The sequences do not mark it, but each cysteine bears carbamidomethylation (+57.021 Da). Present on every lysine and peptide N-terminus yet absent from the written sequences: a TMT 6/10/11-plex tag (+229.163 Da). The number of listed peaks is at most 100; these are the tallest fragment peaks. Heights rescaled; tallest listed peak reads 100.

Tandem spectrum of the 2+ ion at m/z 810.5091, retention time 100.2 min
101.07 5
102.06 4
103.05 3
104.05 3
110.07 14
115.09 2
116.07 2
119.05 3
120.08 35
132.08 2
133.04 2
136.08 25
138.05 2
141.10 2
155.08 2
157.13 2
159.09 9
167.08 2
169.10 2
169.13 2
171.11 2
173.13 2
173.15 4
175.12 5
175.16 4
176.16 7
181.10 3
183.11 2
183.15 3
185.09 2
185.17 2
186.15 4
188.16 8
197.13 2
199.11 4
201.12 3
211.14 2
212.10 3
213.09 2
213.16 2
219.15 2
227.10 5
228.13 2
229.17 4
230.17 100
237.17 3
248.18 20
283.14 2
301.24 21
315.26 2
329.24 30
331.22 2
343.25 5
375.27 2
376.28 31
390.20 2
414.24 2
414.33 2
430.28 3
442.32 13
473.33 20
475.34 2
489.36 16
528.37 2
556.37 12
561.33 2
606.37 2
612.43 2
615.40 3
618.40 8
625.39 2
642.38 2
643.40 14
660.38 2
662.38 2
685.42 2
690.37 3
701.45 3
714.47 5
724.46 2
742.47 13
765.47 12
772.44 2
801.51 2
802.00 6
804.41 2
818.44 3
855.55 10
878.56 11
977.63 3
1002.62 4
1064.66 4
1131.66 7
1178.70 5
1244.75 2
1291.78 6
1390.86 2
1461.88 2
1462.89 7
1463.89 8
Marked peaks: 376.28: y1 +K | 489.36: y2 +L | 618.40: y3 +E | 765.47: y4 +F | 878.56: y5 +L | 977.63: y6 +V | 1064.66: y7 +S | 1178.70: y8 +N | 1291.78: y9 +L | 329.24: b1 +V | 442.32: b2 +L | 556.37: b3 +N | 643.40: b4 +S | 742.47: b5 +V | 855.55: b6 +L | 1002.62: b7 +F | 1131.66: b8 +E | 1244.75: b9 +L | 625.39: b4-H2O | 724.46: b5-H2O | 301.24: a1 | 414.33: a2 | 528.37: a3 | 615.40: a4 | 714.47: a5 | 801.51: prec-H2O^2+ | 802.00: prec-NH3^2+ | 185.17: internal VL-CO | 213.16: internal VL | 228.13: internal LN | 390.20: internal LFE | 414.24: internal LNSV | 102.06: imm(E) | 120.08: imm(F) | 230.17: tag ion
Interpretation: VLNSVLFELK
Confidence in the match: firm, 99%
Other candidates: none in contention
PTMs: only the fixed ones | Chemical formula: C71[13C]8H132N14[15N]2O19 | Error: -1.7 ppm | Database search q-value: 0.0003 | Neutral mass: 1619.004 Da | Residues the ladder does not order: none

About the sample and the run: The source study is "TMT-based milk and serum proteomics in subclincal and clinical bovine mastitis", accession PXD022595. This one is from Bos taurus. Experimental condition: material: serum. Digestion of the proteins employed trypsin. Source instrument: Q Exactive.